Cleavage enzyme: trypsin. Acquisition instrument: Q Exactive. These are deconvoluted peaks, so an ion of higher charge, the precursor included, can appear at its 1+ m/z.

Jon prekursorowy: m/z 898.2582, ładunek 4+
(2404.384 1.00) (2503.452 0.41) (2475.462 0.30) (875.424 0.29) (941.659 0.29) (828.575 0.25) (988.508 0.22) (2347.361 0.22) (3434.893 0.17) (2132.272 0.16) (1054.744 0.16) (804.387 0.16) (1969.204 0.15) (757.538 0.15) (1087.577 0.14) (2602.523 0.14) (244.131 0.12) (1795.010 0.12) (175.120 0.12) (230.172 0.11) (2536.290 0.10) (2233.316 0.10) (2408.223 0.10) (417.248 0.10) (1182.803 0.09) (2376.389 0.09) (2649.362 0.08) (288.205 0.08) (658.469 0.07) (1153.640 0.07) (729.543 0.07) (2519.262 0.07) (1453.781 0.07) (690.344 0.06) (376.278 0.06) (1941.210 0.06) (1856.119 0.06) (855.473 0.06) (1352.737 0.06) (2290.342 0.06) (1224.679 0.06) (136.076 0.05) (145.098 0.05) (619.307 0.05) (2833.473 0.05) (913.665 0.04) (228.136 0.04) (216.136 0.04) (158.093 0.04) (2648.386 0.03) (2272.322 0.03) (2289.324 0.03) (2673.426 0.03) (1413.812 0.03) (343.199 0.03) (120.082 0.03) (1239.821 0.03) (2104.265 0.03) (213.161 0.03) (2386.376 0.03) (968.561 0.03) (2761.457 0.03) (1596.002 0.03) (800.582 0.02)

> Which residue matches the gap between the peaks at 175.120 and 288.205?
For a gap of 113.085, the match is leucine or isoleucine (L/I), with residue mass 113.084.

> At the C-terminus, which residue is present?
R = arginine.

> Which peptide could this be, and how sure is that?
(tmt)-K(tmt)AVALLQGAERPYIYTGGGVVLANASDELR, probability 99%

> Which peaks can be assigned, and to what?
y1 (175.120), y2 (288.205), y3 (417.248), y5 (619.307), y6 (690.344), y7 (804.387), y8 (875.424), y9 (988.508), y10 (1087.577), y23 (2408.223), y24 (2536.290), y25 (2649.362), y27 (2833.473), b2 (658.469), b3 (757.538), b4 (828.575), b5 (941.659), b6 (1054.744), b7 (1182.803), b8 (1239.821), b11 (1596.002), b13 (1856.119), b14 (1969.204), b15 (2132.272), b16 (2233.316), b17 (2290.342), b18 (2347.361), b19 (2404.384), b20 (2503.452), b21 (2602.523), y1-NH3 (158.093), y24-NH3 (2519.262), b17-H2O (2272.322), b19-H2O (2386.376), a3 (729.543), a4 (800.582), a5 (913.665), a14 (1941.210), a15 (2104.265), a19 (2376.389), a20 (2475.462), int(VL) (213.161), immonium Y (136.076), tag ion (230.172)

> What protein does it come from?
Acetolactate synthase (E6A55_05240, A0AAE6DFF6), residues 213 to 242; it is shared, with other genes numbering 1.

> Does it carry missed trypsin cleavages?
Cleavage was missed after K1, for a total of 1.

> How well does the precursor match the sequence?
Calculated m/z: 898.2581; error: +0.1 ppm.

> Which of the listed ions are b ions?
b2, b3, b4, b5, b6, b7, b8, b11, b13, b14, b15, b16, b17, b18, b19, b20 and b21.